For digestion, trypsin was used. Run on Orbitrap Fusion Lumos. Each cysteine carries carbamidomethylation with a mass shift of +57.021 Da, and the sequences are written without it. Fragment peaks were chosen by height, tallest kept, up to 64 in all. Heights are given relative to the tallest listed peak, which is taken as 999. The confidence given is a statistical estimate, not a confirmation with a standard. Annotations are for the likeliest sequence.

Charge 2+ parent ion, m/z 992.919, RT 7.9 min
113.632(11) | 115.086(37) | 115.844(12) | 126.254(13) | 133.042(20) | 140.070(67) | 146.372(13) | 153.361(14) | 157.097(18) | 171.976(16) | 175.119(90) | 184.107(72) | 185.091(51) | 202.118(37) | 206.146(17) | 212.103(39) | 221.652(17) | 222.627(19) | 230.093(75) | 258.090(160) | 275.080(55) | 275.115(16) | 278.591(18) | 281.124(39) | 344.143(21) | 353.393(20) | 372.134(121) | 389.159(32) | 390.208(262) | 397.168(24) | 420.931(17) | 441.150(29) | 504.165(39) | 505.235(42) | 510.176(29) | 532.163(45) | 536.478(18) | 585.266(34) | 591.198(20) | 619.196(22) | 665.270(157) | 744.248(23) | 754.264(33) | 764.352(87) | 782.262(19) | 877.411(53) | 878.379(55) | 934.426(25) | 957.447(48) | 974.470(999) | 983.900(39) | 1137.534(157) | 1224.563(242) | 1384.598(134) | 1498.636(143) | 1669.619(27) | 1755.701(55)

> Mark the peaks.
y1 +R = 175.119, y3 +SQ = 390.208, y4 +D = 505.235, y5 +C = 665.270, y7 +LV = 877.411, y8 +P = 974.470, y9 +Y = 1137.534, y10 +S = 1224.563, y11 +C = 1384.598, y12 +N = 1498.636, y14 +PC = 1755.701, y8-NH3 = 957.447, b2-H2O = 212.103, b6-NH3 = 744.248, a2 = 202.118, parent-H2O++ = 983.900, internal PC-CO = 230.093, internal PC = 258.090, internal CN = 275.080, internal PCN = 372.134, internal PCNC = 532.163, internal PLVCD = 585.266, internal PCNCS = 619.196, internal PCNCSY = 782.262, Imm-C(cam) = 133.042

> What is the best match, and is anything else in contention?
1) QTPCNCSYPLVCDSQR (secure, 99%)

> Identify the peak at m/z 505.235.
m/z 505.235: y4, the last 4 residues (DSQR), charge 1+.

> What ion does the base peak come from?
The ion observed at m/z 974.470 is y8. It represents the last 8 residues (PLVCDSQR), charge 1+.